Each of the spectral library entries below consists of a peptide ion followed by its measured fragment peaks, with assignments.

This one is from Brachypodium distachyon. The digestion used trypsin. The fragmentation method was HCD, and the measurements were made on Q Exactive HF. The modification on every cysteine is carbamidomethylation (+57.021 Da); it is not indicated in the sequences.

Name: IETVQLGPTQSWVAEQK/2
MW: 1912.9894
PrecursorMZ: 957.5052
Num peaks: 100
110.072 596
120.081 280
129.102 535 y(1)-18
130.087 85 y(1)-17
136.076 97
147.113 170 y(1)
173.129 133
175.119 222
186.124 132
187.144 89
191.118 335
201.124 124
215.139 131 a(2)
215.870 173
219.113 999
228.134 135
237.134 202
242.150 96
243.133 231 b(2)
244.130 306
244.165 100
249.099 84
267.109 298
273.160 94
275.170 88 y(2)
288.119 108
300.156 127
302.671 117
318.182 843
326.171 224 b(3)-18
329.182 185
344.183 232 b(3)
357.213 123
366.177 105
397.245 107
401.203 201
415.254 137
425.240 146 b(4)-18
430.228 111
470.223 122
475.250 206 y(4)
526.316 153
531.264 93
554.307 173
571.305 96 b(5)
574.317 100 y(5)
583.308 293
584.304 106
599.316 169
601.320 298
632.307 111
683.354 163
684.359 213
696.398 165
714.399 124
719.337 243
720.350 229
760.385 90 y(6)
800.404 142
818.062 140
818.402 328
818.728 94
832.424 127
833.421 134
847.427 101 y(7)
851.420 100
856.948 151
884.435 90
919.462 258
920.465 357
922.459 141
951.138 117
972.475 95
1032.527 157
1033.551 276
1036.512 96
1037.498 124
1093.035 106
1093.541 304
1149.047 88
1149.570 152
1157.549 193
1158.077 196
1158.561 359
1159.048 100
1161.585 110
1162.587 195
1173.583 258 y(10)
1174.603 150
1226.604 286
1227.092 488
1230.609 520 y(11)
1232.607 112
1276.620 134
1300.634 101
1343.707 188 y(12)
1344.686 159
1413.681 143
1414.702 219
1454.720 89 y(13)-17
Confidence: secure, 99%

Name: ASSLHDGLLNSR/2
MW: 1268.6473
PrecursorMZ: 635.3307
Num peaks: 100
110.072 187 immonium H
113.071 51
120.081 254
127.050 87
129.102 416
130.087 138
131.082 91 a(2)
136.076 170
141.066 30 b(2)-18
145.061 29
147.113 383
155.082 63
158.092 33 y(1)-17
159.076 78 b(2)
173.055 110
173.091 29
173.128 35
175.119 145 y(1)
183.077 61
185.165 198
187.071 27
187.144 72
198.086 34
200.103 95
201.086 32
201.123 32
207.113 35
210.088 29
213.160 404
215.139 27
216.099 59
219.149 198
228.097 111 b(3)-18
230.077 62
230.114 34
240.134 76
244.166 67
246.108 43 b(3)
247.144 139
249.123 79
253.093 37
258.145 220
267.109 53
276.155 348
277.118 250
277.155 36
285.119 110
286.105 36
302.664 57
303.146 90
313.113 57
315.206 56
320.170 39
331.124 40
333.177 129
352.123 28
360.229 194
370.132 36
376.189 57
387.200 28
404.183 34
405.212 32
423.224 999
432.188 38
447.241 32
456.238 104 y(8)^2+
461.276 75
468.255 33
489.271 167
496.242 177
502.763 28
504.228 32
520.254 33
522.294 95
528.228 43
540.257 56
563.293 95
591.290 88
592.295 123
602.362 55 y(5)
611.276 33 b(6)
617.275 41
619.302 27
626.334 39
659.384 136 y(6)
696.357 117
701.432 64
709.392 46
738.303 34
774.411 141 y(7)
814.501 44
825.383 52
882.416 99
893.491 94
894.470 55 b(9)
911.470 104 y(8)
939.445 237
943.540 42
1072.603 87
1134.534 36
Confidence: secure, 99%

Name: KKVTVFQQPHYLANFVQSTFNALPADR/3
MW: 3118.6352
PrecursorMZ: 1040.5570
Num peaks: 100
115.087 176
120.081 161 immonium F
129.102 683 b(2)^2+
130.065 100
136.076 78 immonium Y
147.113 103
155.081 117
159.091 86
171.112 75
175.119 484 y(1)
183.149 138
211.144 92
215.139 94
225.122 103
226.119 736
235.118 87
242.149 89
254.150 172
257.197 216 b(2)
300.153 119
302.626 231
302.671 277
313.151 101
324.149 96
341.181 77
353.218 187 internal-ALPA
356.265 167 b(3)
412.217 124
440.251 116
453.197 196
458.236 999 y(4)
466.276 116
479.263 438
524.232 176
556.380 164 b(5)
566.288 142
571.320 141 y(5)
581.258 152
597.336 88 b(10)^2+
642.357 104 y(6)
647.346 137
652.295 329
665.363 933
678.870 144 b(11)^2+
693.355 141
723.332 508
735.418 93 b(12)^2+
756.406 107 y(7)
757.387 77
781.413 76
822.400 284
823.392 140
827.952 129 b(14)^2+
828.447 170 b(14)^2+ 13C
831.503 82 b(7)
893.436 247
901.479 154 b(15)^2+
901.986 215 b(15)^2+ 13C
903.458 170 y(8)
905.435 139
951.016 193 b(16)^2+
959.547 192
964.473 107
976.475 85
982.517 107
1004.525 243 y(9)
1005.505 149
1015.558 86
1023.543 79
1031.074 113
1052.580 261
1053.554 133
1055.538 75
1079.632 95
1081.535 140
1091.545 434 y(10)
1093.523 201
1167.601 103
1201.596 80 y(11)-18
1202.570 196 y(11)-17
1219.608 444 y(11)
1220.594 308
1268.631 184
1279.605 76
1283.628 96
1318.685 261 y(12)
1319.665 197
1328.608 94
1332.210 77
1332.681 83
1383.203 86
1384.200 88
1432.239 83 y(25)^2+
1432.698 124
1454.700 107
1455.715 116
1465.724 109 y(13)
1579.748 162
1650.815 138 y(15)
1763.894 115 y(16)
Confidence: secure, 99%

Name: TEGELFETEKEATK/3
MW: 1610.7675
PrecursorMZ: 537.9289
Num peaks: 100
110.072 249
120.081 352 immonium F
129.102 999 y(1)-18
130.086 297 y(1)-17
136.076 381
140.070 263
141.065 117
141.102 102
143.118 60
147.113 505 y(1)
157.097 93
158.093 53
159.077 162
167.082 69
168.065 190
169.098 123
170.045 64
171.113 105
173.129 333
175.119 269
183.112 204
185.092 225
185.165 237
187.071 327
201.123 325
203.103 772 a(2)
204.135 60
211.143 68
213.087 86 b(2)-18
213.159 210
215.137 72
215.177 149
215.202 202
226.155 86
229.119 56
231.098 312 b(2)
233.164 126
234.145 126
237.122 235
238.118 129
240.134 59
244.166 88
246.181 80
248.160 83 y(2)
249.124 61
252.134 53
258.145 76
260.197 68
261.160 99
262.151 420
265.119 87
270.144 123
277.117 80
290.146 134
298.105 59 internal-EGE-18
298.140 97
300.154 205 internal-GEL
302.667 76
316.114 73 internal-EGE
319.197 90 y(3)
357.250 108
377.180 98
380.203 88
381.202 118
383.230 65
394.203 165
411.229 55
428.712 63
431.729 53
448.239 81 y(4)
468.242 124 y(8)^2+
473.250 55
490.260 56
509.358 116
528.799 109
541.771 100 y(9)^2+
591.305 131
598.311 95 y(10)^2+
619.305 171
662.345 100
690.338 141
691.348 150 y(12)^2+
697.393 80
705.377 70 y(6)
717.362 96
759.396 143
761.400 183
764.342 52
787.391 234
788.408 124 y(7)-18
804.401 61
806.426 200 y(7)
848.458 73
862.435 87
874.426 234
935.463 165 y(8)
945.507 197
961.454 208
1064.511 55
1082.539 156 y(9)
Confidence: secure, 99%